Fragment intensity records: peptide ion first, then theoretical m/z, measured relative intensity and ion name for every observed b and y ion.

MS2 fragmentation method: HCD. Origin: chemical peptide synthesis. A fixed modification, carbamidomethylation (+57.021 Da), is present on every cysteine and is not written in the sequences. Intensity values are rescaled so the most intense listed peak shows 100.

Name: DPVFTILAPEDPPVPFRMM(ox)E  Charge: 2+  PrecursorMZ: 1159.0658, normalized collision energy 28
213.087 4 b2
295.096 1 y2
312.155 28 b3
426.136 2 y3
459.224 24 b4
560.271 39 b5
582.237 2 y4
673.356 40 b6
729.306 1 y5
730.831 7 y12^2+
786.440 62 b7
826.359 44 y6
857.477 92 b8
1022.480 2 y8
1101.552 1 y19^2+
1119.533 100 y9
1198.599 3 b11
1234.559 4 y10
1363.602 1 y11
1460.655 36 y12
1531.692 8 y13
1644.776 2 y14

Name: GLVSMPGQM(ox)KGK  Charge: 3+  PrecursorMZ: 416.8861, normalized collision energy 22
147.113 1 y1
171.113 21 b2
204.134 1 y2
270.181 4 b3
332.229 1 y3
332.676 1 y6^2+
357.213 1 b4
381.202 49 y7^2+
446.723 17 y8^2+
479.265 1 y4
488.254 1 b5
490.239 54 y9^2+
539.773 100 y10^2+
596.315 1 y11^2+
607.323 1 y5
664.345 2 y6
761.397 22 y7
892.438 1 y8
979.470 1 y9

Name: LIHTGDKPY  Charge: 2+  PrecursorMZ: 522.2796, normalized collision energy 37
182.081 2 y1
227.175 3 b2
279.134 100 y2
364.234 31 b3
407.229 9 y3
409.196 37 y7^2+
431.743 1 b8^2+
465.282 4 b4
465.738 3 y8^2+
579.277 13 y5
637.330 5 b6
680.325 23 y6
765.425 4 b7
817.384 16 y7
930.468 1 y8

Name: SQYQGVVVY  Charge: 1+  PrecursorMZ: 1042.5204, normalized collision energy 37
182.081 2 y1
216.098 100 b2
281.150 3 y2
379.161 22 b3
564.241 11 b5
663.310 3 b6
762.378 1 b7

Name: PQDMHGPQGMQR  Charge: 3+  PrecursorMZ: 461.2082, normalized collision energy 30
175.119 15 y1
226.119 21 b2
303.178 7 y2
305.126 23 b5^2+
333.637 13 b6^2+
341.146 24 b3
358.679 30 y6^2+
387.190 9 y7^2+
434.218 8 y3
446.193 2 b8^2+
455.719 46 y8^2+
472.186 14 b4
474.703 2 b9^2+
491.239 58 y4
521.240 17 y9^2+
578.753 29 y10^2+
609.245 10 b5
619.298 28 y5
642.782 34 y11^2+
666.266 11 b6
716.351 53 y6
773.372 100 y7
910.431 12 y8
1041.472 3 y9

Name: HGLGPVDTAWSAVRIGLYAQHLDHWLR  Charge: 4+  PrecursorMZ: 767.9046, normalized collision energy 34
175.119 40 y1
195.088 100 b2
288.203 7 y2
306.174 2 y4^2+
308.172 36 b3
326.175 4 y7^3+
365.193 30 b4
389.198 3 b8^2+
420.230 4 y6^2+
462.246 3 b5
474.282 12 y3
488.759 33 y7^2+
552.789 3 y8^2+
561.314 12 b6
588.307 8 y9^2+
611.341 72 y4
669.839 3 y10^2+
676.341 19 b7
698.369 2 b20^3+
724.376 4 b14^2+
726.368 46 y5
726.381 46 y11^2+
741.064 6 y18^3+
744.055 6 b21^3+
777.389 6 b8
798.426 9 y20^3+
820.092 9 b23^3+
836.768 4 y21^3+
839.452 43 y6
848.426 15 b9
865.970 13 b17^2+
902.142 13 y23^3+
921.149 22 y24^3+
939.018 7 y15^2+
947.502 11 b18^2+
974.537 10 y16^2+
976.511 25 y7
977.851 4 y26^3+
983.021 11 b19^2+
1018.053 22 y17^2+
1047.050 26 b20^2+
1111.093 21 y18^2+
1146.611 14 y19^2+
1175.607 5 y9
1197.135 11 y20^2+
1254.648 20 y21^2+
1304.183 7 y22^2+
1381.220 6 y24^2+

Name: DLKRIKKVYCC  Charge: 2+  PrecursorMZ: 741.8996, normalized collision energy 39
179.048 72 y1
229.118 5 b2
339.079 100 y2
357.213 2 b3
377.750 5 b6^2+
441.798 15 b7^2+
491.332 14 b8^2+
502.142 10 y3
513.314 32 b4
572.864 13 b9^2+
626.398 8 b5
627.844 1 y9^2+
652.879 7 b10^2+
684.386 3 y10^2+
729.306 6 y5
754.493 27 b6
857.401 1 y6
882.588 47 b7
970.485 1 y7
981.657 13 b8
1126.586 2 y8
1144.720 8 b9
1254.681 2 y9

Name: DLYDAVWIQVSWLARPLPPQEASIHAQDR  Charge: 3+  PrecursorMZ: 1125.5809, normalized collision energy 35
175.119 37 y1
229.118 26 b2
245.124 11 y4^2+
392.182 22 b3
507.209 17 b4
578.246 28 b5
674.834 19 y12^2+
677.314 11 b6
826.417 10 y7
857.953 9 y15^2+
863.393 11 b7
893.471 14 y16^2+
897.454 13 y8
950.013 8 y17^2+
1043.053 10 y18^2+
1086.569 34 y19^2+
1136.103 18 y20^2+
1200.133 50 y21^2+
1256.675 39 y22^2+
1348.660 12 y12
1349.714 100 y23^2+
1399.248 20 y24^2+
1492.281 10 y26^2+
1558.797 14 y14